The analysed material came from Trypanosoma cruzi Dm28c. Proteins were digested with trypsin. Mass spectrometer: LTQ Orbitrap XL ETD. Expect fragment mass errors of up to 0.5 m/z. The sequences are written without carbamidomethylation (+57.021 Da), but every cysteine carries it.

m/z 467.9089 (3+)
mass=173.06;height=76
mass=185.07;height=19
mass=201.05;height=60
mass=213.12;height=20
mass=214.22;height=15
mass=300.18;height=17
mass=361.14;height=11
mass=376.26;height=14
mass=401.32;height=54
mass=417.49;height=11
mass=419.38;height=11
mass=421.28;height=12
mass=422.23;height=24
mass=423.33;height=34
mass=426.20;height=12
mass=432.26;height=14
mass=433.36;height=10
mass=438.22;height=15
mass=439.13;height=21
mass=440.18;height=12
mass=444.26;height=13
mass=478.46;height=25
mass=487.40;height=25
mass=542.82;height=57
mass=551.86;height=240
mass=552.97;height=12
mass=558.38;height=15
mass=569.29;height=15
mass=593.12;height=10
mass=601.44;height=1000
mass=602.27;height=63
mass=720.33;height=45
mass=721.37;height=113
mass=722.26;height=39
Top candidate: SLVEQYIAEHGR [99%]
Modifications: none | Elemental formula: C61H96N18O20 | Mass error: +0.0 ppm | Intensity explained: 74% | From protein: Pre-mRNA-processing factor 19 (TCDM_08983, V5B6K3) | Residues: 59-70 | Protein's organism: Trypanosoma cruzi | Order not shown by the fragments: I7-R12
Annotated peaks:
mz,ion
423.33,y7++
487.40,y8++
551.86,y9++
601.44,y10++
439.13,y11+++
201.05,b2+
720.33,b6+
478.46,y8-H2O++
542.82,y9-H2O++
173.06,a2+